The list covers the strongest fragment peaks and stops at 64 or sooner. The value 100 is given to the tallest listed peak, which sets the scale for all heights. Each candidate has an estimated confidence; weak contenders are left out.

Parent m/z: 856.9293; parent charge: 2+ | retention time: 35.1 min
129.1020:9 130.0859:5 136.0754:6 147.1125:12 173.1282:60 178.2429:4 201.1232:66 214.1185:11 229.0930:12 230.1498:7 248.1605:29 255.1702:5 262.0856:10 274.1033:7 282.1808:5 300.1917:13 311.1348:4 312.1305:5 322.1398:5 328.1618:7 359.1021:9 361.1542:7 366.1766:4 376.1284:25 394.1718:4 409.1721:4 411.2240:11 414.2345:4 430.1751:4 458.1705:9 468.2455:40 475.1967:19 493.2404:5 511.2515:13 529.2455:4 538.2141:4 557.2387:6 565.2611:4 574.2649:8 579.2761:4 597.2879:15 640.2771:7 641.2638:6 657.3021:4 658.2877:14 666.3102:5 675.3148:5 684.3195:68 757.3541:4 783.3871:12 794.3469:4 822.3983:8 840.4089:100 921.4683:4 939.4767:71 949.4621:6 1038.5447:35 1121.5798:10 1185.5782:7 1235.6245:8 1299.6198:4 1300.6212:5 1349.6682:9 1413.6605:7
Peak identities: 147.11: y1 +K, 248.16: y2 +T, 411.22: y3 +Y, 468.25: y4 +G, 597.29: y5 +E, 684.32: y6 +S, 783.39: y7 +V, 840.41: y8 +G, 939.48: y9 +V, 1038.54: y10 +V, 1185.58: y11 +M[Oxidation], 1299.62: y12 +N, 1413.66: y13 +N, 201.12: b2 +SL, 300.19: b3 +V, 414.23: b4 +N, 675.31: b6 +NM[Oxidation], 129.10: y1-H2O, 130.09: y1-NH3, 230.15: y2-H2O, 579.28: y5-H2O, 666.31: y6-H2O, 822.40: y8-H2O, 921.47: y9-H2O, 1121.58: y11-CH4SO, 1235.62: y12-CH4SO, 1349.67: y13-CH4SO, 282.18: b3-H2O, 511.25: b5-NH3, 657.30: b6-H2O, 658.29: b6-NH3, 757.35: b7-NH3, 173.13: a2, 214.12: int. VN, 229.09: int. NN, 262.09: int. NM[Oxidation], 274.10: int. SEG, 322.14: int. GYT, 328.16: int. VNN, 361.15: int. NM[Oxidation]V, 376.13: int. NNM[Oxidation], 475.20: int. VNNM[Oxidation], 136.08: imm(Y), 1300.62: y12+i
Interpretation: SLVNNM[Oxidation]VVGVSEGYTK (0.99)
Calculated monoisotopic mass: 1711.8451 Da
Mass error: -0.6 ppm
Intensity explained: 88%
Cleavages seen: 14 of 15
Precursor neutral mass: 1711.844 Da
Order taken from the database: S1-L2

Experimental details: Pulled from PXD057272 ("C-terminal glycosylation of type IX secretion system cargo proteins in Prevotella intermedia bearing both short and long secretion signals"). The material is from Prevotella intermedia ATCC 25611 = DSM 20706. Digestion: trypsin. Data were collected on Orbitrap Fusion Lumos.